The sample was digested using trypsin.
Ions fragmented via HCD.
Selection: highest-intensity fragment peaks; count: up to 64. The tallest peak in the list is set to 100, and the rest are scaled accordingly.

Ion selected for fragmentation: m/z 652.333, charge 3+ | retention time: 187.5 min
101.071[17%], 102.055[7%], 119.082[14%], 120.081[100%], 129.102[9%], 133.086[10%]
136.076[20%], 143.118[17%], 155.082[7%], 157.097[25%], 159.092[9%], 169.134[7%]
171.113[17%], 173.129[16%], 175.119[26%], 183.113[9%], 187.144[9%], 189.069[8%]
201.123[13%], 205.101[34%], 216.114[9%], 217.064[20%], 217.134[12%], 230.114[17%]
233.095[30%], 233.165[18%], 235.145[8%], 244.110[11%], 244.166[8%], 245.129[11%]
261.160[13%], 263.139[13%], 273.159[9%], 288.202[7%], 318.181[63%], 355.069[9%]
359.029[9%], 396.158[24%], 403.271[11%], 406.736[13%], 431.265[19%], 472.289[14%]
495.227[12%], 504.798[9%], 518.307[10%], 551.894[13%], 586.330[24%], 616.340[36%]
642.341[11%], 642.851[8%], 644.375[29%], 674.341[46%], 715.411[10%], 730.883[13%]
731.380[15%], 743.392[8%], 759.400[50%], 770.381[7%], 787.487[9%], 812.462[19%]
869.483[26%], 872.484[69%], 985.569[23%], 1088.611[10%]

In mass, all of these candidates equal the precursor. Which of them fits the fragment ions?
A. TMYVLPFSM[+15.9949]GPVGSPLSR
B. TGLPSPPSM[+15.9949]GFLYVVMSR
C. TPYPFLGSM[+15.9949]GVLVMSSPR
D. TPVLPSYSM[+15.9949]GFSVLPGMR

A.

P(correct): 99%
Peak assignments:
- y1, 175.119
- y4, 472.289
- y6, 616.340
- y7, 715.411
- y8, 812.462
- y8^2+, 406.736
- y9, 869.483
- y13^2+, 674.341
- y14^2+, 730.883
- b2, 233.095
- b3, 396.158
- b4, 495.227
- y13-CH4SO^2+, 642.341
- a2, 205.101
- Imm-F, 120.081
- Imm-Y, 136.076
- y14^2+ iso1, 731.380